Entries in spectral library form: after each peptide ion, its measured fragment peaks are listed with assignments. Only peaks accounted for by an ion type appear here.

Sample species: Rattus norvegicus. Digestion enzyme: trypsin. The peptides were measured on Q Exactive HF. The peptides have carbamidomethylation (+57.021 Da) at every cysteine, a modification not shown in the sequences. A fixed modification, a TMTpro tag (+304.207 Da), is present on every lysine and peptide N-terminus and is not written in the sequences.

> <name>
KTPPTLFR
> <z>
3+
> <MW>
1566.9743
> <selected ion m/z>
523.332
No., Mass, relative abundance, Ion
1, 120.081, 167, immonium F
2, 175.119, 337, y1
3, 305.214, 132, whole tag
4, 713.398, 154, y6-NH3
5, 730.424, 536, y6
6, 737.516, 94, b1
7, 831.472, 203, y7
8, 838.563, 195, b2
9, 1115.706, 111, b5-H2O
10, 1133.717, 244, b5
11, 1246.803, 114, b6
12, 1567.980, 1000, parent
END
Reliability: firm